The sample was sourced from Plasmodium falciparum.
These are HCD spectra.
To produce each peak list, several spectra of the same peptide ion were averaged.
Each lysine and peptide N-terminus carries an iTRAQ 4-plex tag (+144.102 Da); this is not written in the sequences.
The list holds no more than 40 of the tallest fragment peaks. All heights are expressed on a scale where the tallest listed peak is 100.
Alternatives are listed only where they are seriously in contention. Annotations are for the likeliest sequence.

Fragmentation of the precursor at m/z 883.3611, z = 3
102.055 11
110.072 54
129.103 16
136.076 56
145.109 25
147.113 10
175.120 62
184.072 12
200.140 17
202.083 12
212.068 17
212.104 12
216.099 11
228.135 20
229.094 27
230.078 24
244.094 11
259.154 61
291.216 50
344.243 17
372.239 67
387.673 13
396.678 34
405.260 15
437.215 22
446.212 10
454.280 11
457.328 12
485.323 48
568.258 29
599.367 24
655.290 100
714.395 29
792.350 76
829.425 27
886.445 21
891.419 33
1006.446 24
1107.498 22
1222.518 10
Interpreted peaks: {"175.120": "y(1) +R", "437.215": "y(3) +FD", "568.258": "y(4) +M", "655.290": "y(5) +S", "792.350": "y(6) +H", "396.678": "y(6)^2", "891.419": "y(7) +V", "446.212": "y(7)^2", "1006.446": "y(8) +D", "1107.498": "y(9) +T", "1222.518": "y(10) +D", "259.154": "b(1) +N", "372.239": "b(2) +I", "485.323": "b(3) +L", "599.367": "b(4) +N", "714.395": "b(5) +D", "829.425": "b(6) +D", "886.445": "b(7) +G", "387.673": "y(6)-18^2", "344.243": "a(2)", "457.328": "a(3)", "200.140": "internal LN-28", "202.083": "internal ND-28", "228.135": "internal LN", "230.078": "internal ND", "110.072": "H immonium", "145.109": "whole tag"}
Best hit: NILNDDGSS[+79.9663]DGNDTDVHSMFDR (confidence 0.60) or NILNDDGS[+79.9663]SDGNDTDVHSMFDR (confidence 0.40)
The peaks do not settle the modification site.